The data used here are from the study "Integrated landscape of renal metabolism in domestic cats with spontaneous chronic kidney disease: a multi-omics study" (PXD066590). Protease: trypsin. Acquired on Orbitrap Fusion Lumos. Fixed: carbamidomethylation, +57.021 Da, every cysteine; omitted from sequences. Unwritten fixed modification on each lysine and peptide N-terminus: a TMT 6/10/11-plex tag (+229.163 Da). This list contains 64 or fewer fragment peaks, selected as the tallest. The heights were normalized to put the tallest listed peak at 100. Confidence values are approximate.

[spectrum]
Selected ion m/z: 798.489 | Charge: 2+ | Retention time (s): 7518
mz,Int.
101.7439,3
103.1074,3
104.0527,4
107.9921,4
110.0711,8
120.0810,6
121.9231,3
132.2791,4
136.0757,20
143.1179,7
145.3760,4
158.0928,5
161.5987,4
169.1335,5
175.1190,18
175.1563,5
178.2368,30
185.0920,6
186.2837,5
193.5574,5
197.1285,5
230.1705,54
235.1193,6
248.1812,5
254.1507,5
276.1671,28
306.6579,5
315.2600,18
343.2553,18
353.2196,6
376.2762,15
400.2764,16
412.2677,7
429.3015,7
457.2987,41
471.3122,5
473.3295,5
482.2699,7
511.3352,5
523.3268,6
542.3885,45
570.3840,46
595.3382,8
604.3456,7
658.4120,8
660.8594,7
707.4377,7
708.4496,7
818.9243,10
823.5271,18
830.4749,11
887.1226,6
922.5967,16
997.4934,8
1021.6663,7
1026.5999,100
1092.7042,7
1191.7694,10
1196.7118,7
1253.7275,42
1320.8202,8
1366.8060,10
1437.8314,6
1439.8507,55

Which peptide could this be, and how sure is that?
LGGIPVGVVAVETR [0.99]

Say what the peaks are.
158.0928 is y1-NH3, 169.1335 is internal-PV-CO, 175.1190 is y1, 197.1285 is internal-PV, 230.1705 is whole tag, 254.1507 is internal-PVG, 276.1671 is y2, 315.2600 is a1, 343.2553 is b1, 353.2196 is internal-PVGV, 400.2764 is b2, 429.3015 is a3, 457.2987 is b3, 523.3268 is internal-PVGVVA, 542.3885 is a4, 570.3840 is b4, 823.5271 is b7, 830.4749 is y8, 922.5967 is b8, 1021.6663 is b9, 1026.5999 is y10, 1092.7042 is b10, 1191.7694 is b11, 1196.7118 is y12, 1253.7275 is y13, 1320.8202 is b12

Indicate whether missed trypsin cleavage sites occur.
No site was missed.